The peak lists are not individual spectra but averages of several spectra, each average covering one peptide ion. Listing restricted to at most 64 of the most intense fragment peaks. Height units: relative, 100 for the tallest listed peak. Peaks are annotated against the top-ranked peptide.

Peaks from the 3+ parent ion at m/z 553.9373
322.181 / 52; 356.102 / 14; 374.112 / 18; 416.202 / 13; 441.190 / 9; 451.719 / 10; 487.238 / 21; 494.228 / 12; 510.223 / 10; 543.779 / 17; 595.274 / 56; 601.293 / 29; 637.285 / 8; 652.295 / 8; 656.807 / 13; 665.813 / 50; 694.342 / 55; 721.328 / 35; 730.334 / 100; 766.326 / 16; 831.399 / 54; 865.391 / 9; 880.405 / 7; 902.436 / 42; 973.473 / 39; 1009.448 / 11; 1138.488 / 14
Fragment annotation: 322.181 -> y2, 356.102 -> EED-H2O internal, 374.112 -> EED internal, 416.202 -> y7++, 441.190 -> b4-H2O, 451.719 -> y8++, 487.238 -> y9++, 494.228 -> y4, 543.779 -> y10++, 595.274 -> y5, 601.293 -> y11++, 656.807 -> y12-H2O++, 665.813 -> y12++, 694.342 -> y6, 721.328 -> y13-H2O++, 730.334 -> y13++, 831.399 -> y7, 902.436 -> y8, 973.473 -> y9
Likeliest peptide: SLEEDIAAHVTGDFR
Match confidence: confident
Not ruled out: nothing close
PTMs: none
Formula: C71H110N20O26

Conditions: The sample was obtained from Zea mays. Fragmentation method: CID.